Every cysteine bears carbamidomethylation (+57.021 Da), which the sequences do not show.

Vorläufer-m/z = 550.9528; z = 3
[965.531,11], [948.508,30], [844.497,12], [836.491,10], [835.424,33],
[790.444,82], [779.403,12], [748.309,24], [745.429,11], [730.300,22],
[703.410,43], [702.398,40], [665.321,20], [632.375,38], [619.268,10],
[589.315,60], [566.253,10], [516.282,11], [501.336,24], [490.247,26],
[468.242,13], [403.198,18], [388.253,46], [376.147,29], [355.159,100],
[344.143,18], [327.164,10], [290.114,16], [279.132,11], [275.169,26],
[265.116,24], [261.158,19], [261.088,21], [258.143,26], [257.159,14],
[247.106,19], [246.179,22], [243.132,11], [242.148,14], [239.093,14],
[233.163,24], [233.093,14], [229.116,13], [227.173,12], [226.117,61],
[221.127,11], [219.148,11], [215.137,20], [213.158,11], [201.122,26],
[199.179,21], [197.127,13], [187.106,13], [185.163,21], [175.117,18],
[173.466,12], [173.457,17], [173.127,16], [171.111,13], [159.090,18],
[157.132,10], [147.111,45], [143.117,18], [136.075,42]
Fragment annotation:
- 147.111: y1 +K
- 275.169: y2 +Q
- 388.253: y3 +L
- 501.336: y4 +I
- 632.375: y5 +M
- 703.410: y6 +A
- 790.444: y7 +S
- 619.268: b5
- 748.309: b6 +E
- 257.159: y2-H2O
- 258.143: y2-NH3
- 376.147: b3-H2O
- 730.300: b6-H2O
- 265.116: a2
- 290.114: SAM internal
- 327.164: TPQ internal
- 355.159: PQE internal
- 403.198: ISAM internal
- 468.242: PQEI internal
- 136.075: imm. Y
ID: EYTPQEISAMILQK (99%)
Calculated mass: 1649.8335 Da
Explained intensity: 44%
Observed mass: 1649.837 Da
Residues the ladder does not order: E1-Q5

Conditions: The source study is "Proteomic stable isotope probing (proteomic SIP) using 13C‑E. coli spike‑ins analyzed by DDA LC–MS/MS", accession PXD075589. Sample conditions: organism: mouse gut microbiome with Escherichia coli spike-in; material: feces peptides spiked with E. coli peptides; treatment: 13C-labeled E. coli peptide spike-in; dose: 50 atom% 13C. For digestion, trypsin was used. Setup: Orbitrap Fusion, HCD.